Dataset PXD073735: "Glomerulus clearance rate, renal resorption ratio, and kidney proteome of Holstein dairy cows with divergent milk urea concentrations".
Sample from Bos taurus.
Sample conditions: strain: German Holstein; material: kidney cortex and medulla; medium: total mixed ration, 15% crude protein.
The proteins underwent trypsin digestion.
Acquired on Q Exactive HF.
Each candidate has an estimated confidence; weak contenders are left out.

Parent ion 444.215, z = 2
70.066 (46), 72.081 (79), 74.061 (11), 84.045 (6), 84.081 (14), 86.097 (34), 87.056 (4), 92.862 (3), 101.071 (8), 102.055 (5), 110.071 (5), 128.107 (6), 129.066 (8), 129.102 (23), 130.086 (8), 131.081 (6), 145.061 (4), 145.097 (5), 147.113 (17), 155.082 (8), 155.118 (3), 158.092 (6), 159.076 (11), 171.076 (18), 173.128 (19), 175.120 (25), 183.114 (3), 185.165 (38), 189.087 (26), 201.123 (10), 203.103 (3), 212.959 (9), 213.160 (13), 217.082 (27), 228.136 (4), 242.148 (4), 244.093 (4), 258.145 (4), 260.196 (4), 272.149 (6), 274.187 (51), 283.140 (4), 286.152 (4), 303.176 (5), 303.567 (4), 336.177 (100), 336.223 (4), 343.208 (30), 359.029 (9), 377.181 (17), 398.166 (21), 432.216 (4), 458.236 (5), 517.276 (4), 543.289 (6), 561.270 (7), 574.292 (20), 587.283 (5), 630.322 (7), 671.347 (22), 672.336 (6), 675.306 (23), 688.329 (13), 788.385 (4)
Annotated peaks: y(1) +R = 175.120; y(2) +V = 274.187; y(4) +QD = 517.276; y(5) +G = 574.292; y(6) +P = 671.347; y(6)++ = 336.177; b(2) +TD = 217.082; y(1)-NH3 = 158.092; a(1) = 74.061; a(2) = 189.087; int. PG = 155.082; int. QD = 244.093; int. PGQ = 283.140; int. DPGQ = 398.166; imm(P) = 70.066; imm(V) = 72.081; imm(Q-NH3) = 84.045; imm(Q) = 101.071
Possible sequences: {"TDPGQDVR": "almost certain"}
Mods: none | Calculated mass: 886.4145 Da | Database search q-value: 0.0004 | Source protein: Collagen alpha-1(VI) chain (COL6A1, E1BI98) | Position in protein: 864-871 | Species: Bos taurus | Residues whose order the peaks leave open: T1-D2, Q5-D6
Probable co-eluting peptide: VTTEDPAR, 2+, precursor 444.72. Ions: b(2) = 201.123; y(3) = 343.208; y(4) = 458.236; y(5) = 587.283; y(6) = 688.329